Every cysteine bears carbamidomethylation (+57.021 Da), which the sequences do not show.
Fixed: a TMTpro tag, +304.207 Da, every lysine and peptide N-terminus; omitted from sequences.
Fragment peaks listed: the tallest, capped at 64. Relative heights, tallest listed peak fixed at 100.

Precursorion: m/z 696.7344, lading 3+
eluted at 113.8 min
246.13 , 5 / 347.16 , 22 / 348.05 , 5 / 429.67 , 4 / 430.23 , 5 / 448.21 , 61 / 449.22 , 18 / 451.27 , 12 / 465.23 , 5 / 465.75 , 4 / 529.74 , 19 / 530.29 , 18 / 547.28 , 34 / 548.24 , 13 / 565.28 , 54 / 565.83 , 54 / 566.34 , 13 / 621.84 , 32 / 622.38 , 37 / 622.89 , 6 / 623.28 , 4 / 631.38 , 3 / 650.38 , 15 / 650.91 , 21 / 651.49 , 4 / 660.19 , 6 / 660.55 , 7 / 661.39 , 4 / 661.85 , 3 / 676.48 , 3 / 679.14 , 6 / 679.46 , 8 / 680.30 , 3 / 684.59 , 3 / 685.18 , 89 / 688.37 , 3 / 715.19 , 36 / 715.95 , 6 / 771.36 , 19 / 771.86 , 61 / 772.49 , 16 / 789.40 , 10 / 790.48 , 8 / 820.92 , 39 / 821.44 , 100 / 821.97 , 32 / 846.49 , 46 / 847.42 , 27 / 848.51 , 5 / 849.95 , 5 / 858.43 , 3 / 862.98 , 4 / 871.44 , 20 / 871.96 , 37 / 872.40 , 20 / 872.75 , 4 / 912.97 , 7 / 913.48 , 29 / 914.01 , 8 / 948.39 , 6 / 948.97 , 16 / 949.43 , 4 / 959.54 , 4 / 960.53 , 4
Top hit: TLPELAEALGELVTTAR, 0.99
PTMs: only the fixed ones; Molecular formula: C86[13C]7H159N21[15N]2O30; Calculated monoisotopic mass: 2087.1799 Da; Intensity explained: 53%; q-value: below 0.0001; Organism: Streptomyces formicae; Precursor neutral mass: 2087.181 Da
What each peak is: 246.13 (y_2), 347.16 (y_3), 448.21 (y_4), 547.28 (y_5), 660.55 (y_6), 789.40 (y_7), 846.49 (y_8), 959.54 (y_9), 858.43 (b_5), 529.74 (b_7++), 565.28 (b_8++), 621.84 (b_9++), 650.38 (b_10++), 715.19 (b_11++), 771.86 (b_12++), 821.44 (b_13++), 871.96 (b_14++), 430.23 (y_4-H2O), 530.29 (y_5-NH3), 449.22 (y_4 isotope), 548.24 (y_5 isotope), 847.42 (y_8 isotope)

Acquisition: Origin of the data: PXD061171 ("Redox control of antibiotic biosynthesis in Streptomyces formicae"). The sample was sourced from Streptomyces formicae. Recorded for this sample: material: whole-cell biomass; medium: SFM agar; time: 5 days growth. The peptides result from digestion with trypsin. Measured on Orbitrap Eclipse (CID). Expect fragment mass errors of up to 0.5 m/z.